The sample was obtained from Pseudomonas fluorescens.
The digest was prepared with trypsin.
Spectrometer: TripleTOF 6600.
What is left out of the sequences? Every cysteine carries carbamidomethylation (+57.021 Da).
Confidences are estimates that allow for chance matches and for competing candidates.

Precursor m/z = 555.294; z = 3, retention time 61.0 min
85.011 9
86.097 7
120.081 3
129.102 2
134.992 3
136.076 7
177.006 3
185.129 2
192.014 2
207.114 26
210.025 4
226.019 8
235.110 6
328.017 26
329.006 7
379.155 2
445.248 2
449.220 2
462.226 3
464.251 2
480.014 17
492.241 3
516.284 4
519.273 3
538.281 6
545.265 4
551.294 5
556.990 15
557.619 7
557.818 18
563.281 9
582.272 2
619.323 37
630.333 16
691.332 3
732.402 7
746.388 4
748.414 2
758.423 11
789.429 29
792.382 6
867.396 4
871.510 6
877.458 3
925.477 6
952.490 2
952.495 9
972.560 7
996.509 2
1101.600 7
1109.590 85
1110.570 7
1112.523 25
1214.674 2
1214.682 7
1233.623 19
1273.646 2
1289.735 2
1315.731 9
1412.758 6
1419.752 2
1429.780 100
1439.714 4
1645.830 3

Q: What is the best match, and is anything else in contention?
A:
1) SFNTLETLKNAQAAR - almost certain

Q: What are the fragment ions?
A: y(4) at 445.25, y(5) +A at 516.28, y(6) +N at 630.33, y(7) +K at 758.42, y(8) +L at 871.51, y(9) +T at 972.56, y(10) +E at 1101.60, y(10)²⁺ at 551.29, y(11) +L at 1214.68, y(12) +T at 1315.73, y(13) +N at 1429.78, b(2) +SF at 235.11, b(5) +NTL at 563.28, y(13)-NH3 at 1412.76, b(5)-H2O at 545.27, a(2) at 207.11, imm. L/I at 86.10, imm. F at 120.08
Probably mixed in: ASYGIGLNMGK, 2+, precursor 555.78. Ions: y(4) at 449.22, y(6) at 619.32, y(7) at 732.40, y(8) at 789.43, y(9) at 952.49